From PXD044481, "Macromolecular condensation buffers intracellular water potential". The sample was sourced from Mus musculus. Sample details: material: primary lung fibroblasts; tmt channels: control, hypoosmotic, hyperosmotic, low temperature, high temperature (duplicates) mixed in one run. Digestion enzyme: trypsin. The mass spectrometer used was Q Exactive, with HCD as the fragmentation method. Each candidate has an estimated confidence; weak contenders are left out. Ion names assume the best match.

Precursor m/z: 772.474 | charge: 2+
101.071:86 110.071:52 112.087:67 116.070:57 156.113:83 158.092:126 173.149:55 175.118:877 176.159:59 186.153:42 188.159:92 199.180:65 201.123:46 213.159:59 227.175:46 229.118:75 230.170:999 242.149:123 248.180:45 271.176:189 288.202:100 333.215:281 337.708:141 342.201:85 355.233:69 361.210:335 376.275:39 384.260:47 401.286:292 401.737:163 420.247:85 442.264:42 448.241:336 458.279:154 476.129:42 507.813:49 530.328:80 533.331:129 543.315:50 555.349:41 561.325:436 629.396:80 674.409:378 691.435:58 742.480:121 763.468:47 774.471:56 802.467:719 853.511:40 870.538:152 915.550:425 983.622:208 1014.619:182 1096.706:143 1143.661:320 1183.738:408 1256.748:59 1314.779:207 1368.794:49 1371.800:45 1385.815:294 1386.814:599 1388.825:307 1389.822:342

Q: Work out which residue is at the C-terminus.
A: R = arginine.

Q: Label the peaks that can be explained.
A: y1 = 175.118; y2 = 288.202; y3 = 401.286; y4 = 530.328; y5 = 629.396; y6 = 742.480; y7 = 870.538; y8 = 983.622; y9 = 1096.706; y10 = 1183.738; b1 = 361.210; b2 = 448.241; b3 = 561.325; b4 = 674.409; b5 = 802.467; b6 = 915.550; b7 = 1014.619; b8 = 1143.661; b9 = 1256.748; y1-NH3 = 158.092; y2-NH3 = 271.176; y3-NH3 = 384.260; y7-NH3 = 853.511; b3-H2O = 543.315; a1 = 333.215; a2 = 420.247; a3 = 533.331; a5 = 774.471; precursor-H2O++ = 763.468; int(LL-CO) = 199.180; int(SL) = 201.123; int(LV) = 213.159; int(LL) = 227.175; int(VE) = 229.118; int(LQ) = 242.149; int(LVE) = 342.201; int(LLQ) = 355.233; int(SLLQ) = 442.264; Imm-Q = 101.071; Imm-R-NH3 = 112.087; intact tag = 230.170

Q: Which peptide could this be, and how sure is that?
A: (tmt)-MSLLQLVEILR (0.99)

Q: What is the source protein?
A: Unconventional myosin-Ic (Myo1c, Q9WTI7), residues 606 to 616.